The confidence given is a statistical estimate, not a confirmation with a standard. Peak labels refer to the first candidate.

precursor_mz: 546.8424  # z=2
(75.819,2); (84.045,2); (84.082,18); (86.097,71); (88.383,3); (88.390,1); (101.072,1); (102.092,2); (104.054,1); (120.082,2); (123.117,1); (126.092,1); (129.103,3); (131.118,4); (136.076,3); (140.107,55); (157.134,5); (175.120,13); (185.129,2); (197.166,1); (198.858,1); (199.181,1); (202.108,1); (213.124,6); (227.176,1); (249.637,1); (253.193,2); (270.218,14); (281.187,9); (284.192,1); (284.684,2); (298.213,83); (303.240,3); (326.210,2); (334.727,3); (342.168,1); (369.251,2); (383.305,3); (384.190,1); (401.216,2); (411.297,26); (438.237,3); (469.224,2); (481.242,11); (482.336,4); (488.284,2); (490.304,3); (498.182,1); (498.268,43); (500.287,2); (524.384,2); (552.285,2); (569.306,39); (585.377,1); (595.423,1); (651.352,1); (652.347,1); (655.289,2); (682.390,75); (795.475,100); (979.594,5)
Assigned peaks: {"175.120": "y1 +R", "401.216": "y3 +PE", "498.268": "y4 +P", "249.637": "y4²⁺", "569.306": "y5 +A", "682.390": "y6 +I", "795.475": "y7 +I", "979.594": "y8 +K[Propionyl]", "490.304": "y8²⁺", "298.213": "b2 +IK[Propionyl]", "411.297": "b3 +I", "524.384": "b4 +I", "595.423": "b5 +A", "384.190": "y3-NH3", "481.242": "y4-NH3", "281.187": "b2-NH3", "270.218": "a2", "383.305": "a3", "157.134": "int(IA-CO)", "185.129": "int(IA)", "199.181": "int(II-CO)", "227.176": "int(II)", "482.336": "int(K[Propionyl]IIA)", "84.045": "immonium E-H2O", "86.097": "immonium L/I"}
Peptide call: IK[Propionyl]IIAPPER
Est. probability: 90%
Formula: C51H89N13O13 | Monoisotopic mass: 1091.6703 Da | Mass error: -0.0 ppm | Share of listed intensity explained: 79% | Bond coverage: 7 of 8 | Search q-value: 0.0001 | Neutral mass: 1091.670 Da | Residues the ladder does not order: P7-E8

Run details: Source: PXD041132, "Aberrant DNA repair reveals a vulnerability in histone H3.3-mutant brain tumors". Sample origin: Homo sapiens. Sample conditions: strain: U2OS; material: cells (histone gel bands from total extract). Digestion: trypsin. For these measurements the instrument was Q Exactive HF and fragmentation was done by HCD.